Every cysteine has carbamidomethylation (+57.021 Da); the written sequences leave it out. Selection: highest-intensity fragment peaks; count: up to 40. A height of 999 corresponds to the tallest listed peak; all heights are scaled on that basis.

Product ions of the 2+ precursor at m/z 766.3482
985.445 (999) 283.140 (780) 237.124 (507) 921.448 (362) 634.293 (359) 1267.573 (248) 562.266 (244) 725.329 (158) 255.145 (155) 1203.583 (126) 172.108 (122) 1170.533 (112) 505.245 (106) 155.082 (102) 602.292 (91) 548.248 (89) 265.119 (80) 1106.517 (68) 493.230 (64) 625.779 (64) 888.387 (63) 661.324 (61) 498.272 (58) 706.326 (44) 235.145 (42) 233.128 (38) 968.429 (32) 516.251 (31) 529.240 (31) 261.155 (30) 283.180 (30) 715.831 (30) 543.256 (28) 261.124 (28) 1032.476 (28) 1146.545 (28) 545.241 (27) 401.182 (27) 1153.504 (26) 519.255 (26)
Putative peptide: TYPGQPYYGPM[Oxidation]NK
Estimated probability: 0.98
Competing matches: -
Molecular formula: C70H98N16O21S | Calculated mass: 1530.6813 Da | Precursor error: +0.3 ppm | Matched intensity: 87% | Bonds covered: 9 of 12 | Protein match: Uncharacterized protein (RvY_14811-1, A0A1D1VWA5) | Measured neutral mass: 1530.682 Da | Order not shown by the fragments: G4-Q5, P10-M11, N12-K13
What each peak is: 155.082 is int. PG, 233.128 is int. YP-CO, 237.124 is a2, 261.124 is int. YP, 261.155 is y2, 265.119 is b2, 283.140 is int. PGQ, 401.182 is b4-H2O, 493.230 is y8²⁺, 498.272 is y5-CH4SO, 505.245 is y4, 529.240 is b5-H2O, 543.256 is int. PGQPY, 545.241 is y5-NH3, 562.266 is y5, 602.292 is y11-CH4SO²⁺, 625.779 is y11-NH3²⁺, 634.293 is y11²⁺, 715.831 is y12²⁺, 725.329 is y6, 888.387 is y7, 921.448 is y8-CH4SO, 968.429 is y8-NH3, 985.445 is y8, 1153.504 is y10-NH3, 1170.533 is y10, 1203.583 is y11-CH4SO, 1267.573 is y11

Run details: Species listed for the study: Ramazzottius varieornatus and Hypsibius exemplaris. Sample conditions: material: storage cells; treatment: starved 48 h. The digest was prepared with trypsin. Instrument: Orbitrap Exploris 480 (fragmentation by HCD).